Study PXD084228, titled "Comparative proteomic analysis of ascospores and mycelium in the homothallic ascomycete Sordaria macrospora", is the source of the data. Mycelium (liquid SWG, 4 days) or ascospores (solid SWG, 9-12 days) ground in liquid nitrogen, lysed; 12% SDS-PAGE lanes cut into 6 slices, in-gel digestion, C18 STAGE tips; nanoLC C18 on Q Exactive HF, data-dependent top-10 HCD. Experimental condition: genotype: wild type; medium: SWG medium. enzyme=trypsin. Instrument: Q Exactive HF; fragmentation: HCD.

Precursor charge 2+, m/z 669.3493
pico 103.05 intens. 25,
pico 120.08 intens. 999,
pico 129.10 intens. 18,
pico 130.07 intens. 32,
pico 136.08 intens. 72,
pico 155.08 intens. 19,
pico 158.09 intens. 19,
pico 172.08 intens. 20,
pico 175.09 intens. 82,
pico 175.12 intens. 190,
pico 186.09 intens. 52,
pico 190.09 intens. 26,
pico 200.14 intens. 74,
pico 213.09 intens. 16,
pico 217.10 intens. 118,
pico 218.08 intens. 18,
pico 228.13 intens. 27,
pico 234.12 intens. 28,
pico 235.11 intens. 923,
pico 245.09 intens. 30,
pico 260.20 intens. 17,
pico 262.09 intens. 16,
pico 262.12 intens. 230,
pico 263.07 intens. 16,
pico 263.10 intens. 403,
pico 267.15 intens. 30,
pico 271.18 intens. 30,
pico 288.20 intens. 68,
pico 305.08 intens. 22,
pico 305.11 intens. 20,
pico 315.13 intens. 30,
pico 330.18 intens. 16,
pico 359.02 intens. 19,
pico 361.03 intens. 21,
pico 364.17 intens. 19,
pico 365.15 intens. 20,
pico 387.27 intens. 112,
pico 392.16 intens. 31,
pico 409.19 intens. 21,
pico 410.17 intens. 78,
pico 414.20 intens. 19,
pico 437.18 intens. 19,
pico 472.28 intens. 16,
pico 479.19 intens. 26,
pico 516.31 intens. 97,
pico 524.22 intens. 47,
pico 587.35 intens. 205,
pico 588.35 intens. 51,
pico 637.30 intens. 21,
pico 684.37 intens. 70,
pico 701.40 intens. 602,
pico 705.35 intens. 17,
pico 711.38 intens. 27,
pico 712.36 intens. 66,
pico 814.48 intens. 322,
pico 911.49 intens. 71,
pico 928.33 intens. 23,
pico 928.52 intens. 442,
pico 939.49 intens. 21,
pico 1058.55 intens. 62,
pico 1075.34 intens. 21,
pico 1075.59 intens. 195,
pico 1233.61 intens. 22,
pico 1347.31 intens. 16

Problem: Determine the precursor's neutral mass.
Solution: In daltons, 1336.684, from (m/z − 1.00728) × 2.

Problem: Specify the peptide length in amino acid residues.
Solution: It contains 11 residues.

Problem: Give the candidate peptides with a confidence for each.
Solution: {"DFFNINAEVIR": 0.99}

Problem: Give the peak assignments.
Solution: 120.08 -> immonium F, 235.11 -> a2, 701.40 -> y6, 928.52 -> y8, 263.10 -> b2, 814.48 -> y7, 262.12 -> FN internal, 587.35 -> y5, 1075.59 -> y9, 175.12 -> y1, 387.27 -> y3, 516.31 -> y4, 410.17 -> b3, 200.14 -> NI-CO internal, 911.49 -> y8-NH3, 684.37 -> y6-NH3, 288.20 -> y2, 1058.55 -> y9-NH3, 186.09 -> NA internal, 524.22 -> b4, 392.16 -> b3-H2O, 315.13 -> NAE internal, 245.09 -> b2-H2O, 271.18 -> y2-NH3, 234.12 -> FN-CO internal, 228.13 -> NI internal, 637.30 -> b5, 409.19 -> FFN internal, 158.09 -> y1-NH3, 414.20 -> NAEV internal

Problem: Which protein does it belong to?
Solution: Uncharacterized protein (SMACR_02229, A0A8S8ZSZ6), residues 282 to 292.

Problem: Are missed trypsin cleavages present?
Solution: There are none.

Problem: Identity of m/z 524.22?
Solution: At m/z 524.22 the ion is b4, which denotes the first 4 residues (DFFN), charge 1+.

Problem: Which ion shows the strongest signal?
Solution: The peak at m/z 120.08 belongs to immonium F, i.e. the immonium ion of phenylalanine.